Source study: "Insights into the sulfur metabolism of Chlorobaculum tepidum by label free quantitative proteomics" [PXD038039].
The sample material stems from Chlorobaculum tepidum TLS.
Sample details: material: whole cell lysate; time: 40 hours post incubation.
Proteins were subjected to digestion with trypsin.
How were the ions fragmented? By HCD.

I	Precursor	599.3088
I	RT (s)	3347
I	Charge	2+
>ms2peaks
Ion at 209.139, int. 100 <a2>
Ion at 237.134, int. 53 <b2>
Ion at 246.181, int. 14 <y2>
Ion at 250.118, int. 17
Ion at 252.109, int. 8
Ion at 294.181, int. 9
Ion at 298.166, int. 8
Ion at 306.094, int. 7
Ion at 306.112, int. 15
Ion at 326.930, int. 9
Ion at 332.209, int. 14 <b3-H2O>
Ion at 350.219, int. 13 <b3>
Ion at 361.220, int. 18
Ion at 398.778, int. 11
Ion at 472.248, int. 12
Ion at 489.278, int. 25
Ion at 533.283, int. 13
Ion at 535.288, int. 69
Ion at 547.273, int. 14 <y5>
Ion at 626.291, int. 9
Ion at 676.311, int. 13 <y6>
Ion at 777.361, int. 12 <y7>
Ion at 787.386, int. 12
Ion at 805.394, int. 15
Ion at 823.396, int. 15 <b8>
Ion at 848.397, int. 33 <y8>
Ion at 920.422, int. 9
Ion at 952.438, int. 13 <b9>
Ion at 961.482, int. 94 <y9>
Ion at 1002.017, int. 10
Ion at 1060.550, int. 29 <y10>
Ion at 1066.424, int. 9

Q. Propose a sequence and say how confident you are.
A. HVLATEGDEVK
Estimated confidence: very high

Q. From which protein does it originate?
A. DNA-directed RNA polymerase subunit beta' (rpoC, Q8KG14), residues 1252 to 1262.

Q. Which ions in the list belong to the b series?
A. b2, b3, b8 and b9.

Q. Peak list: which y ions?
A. y2, y5, y6, y7, y8, y9 and y10.

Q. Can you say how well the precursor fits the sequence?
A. Calc. m/z 599.3091, error -0.6 ppm.